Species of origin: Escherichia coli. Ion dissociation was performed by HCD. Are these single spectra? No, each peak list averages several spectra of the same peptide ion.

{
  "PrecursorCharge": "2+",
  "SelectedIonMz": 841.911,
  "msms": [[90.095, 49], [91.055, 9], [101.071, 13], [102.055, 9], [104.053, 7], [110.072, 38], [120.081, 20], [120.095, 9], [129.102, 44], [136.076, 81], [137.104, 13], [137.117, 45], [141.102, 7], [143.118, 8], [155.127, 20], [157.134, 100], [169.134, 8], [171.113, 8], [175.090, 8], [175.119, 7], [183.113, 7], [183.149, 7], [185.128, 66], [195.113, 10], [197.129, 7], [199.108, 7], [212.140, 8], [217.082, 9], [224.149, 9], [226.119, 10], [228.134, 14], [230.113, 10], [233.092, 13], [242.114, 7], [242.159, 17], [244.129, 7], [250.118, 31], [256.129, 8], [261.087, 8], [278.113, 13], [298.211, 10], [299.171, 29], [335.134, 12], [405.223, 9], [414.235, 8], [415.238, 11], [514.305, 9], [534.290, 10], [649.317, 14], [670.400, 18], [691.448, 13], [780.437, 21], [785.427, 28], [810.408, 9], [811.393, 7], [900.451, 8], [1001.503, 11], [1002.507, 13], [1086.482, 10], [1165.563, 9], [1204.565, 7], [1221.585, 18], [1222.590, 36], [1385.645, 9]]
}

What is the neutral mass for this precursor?
By the relation M = (m/z − 1.00728) × 2, M is 1681.807 Da.

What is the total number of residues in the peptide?
14 residues long.

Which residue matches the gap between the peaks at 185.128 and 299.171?
The spacing comes out at 114.043. That corresponds to asparagine (N), residue mass 114.043.

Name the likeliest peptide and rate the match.
- AINYGYTDDR[Label:13C(6)15N(4)]VYSK[Label:13C(6)15N(2)] (0.99)

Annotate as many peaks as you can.
y1+: 155.127
y2+: 242.159
y3+: 405.223
y5+: 670.400
y6+: 785.427
y7+: 900.451
y8+: 1001.503
y10+: 1221.585
b2+: 185.128
b3+: 299.171
y1-H2O+: 137.117
y2-H2O+: 224.149
y10-NH3+: 1204.565
a2+: 157.134
int. NYG: 335.134
imm. Y: 136.076
y8+ 13C: 1002.507

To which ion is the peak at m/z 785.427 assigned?
m/z 785.427 is labelled y6+, which refers to the last 6 residues (DRVYSK), charge 1+.

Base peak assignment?
You are looking at a2+ at m/z 157.134, which corresponds to the first 2 residues (AI), charge 1+, minus CO.

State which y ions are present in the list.
y1, y2, y3, y5, y6, y7, y8 and y10.

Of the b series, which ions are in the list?
b2 and b3.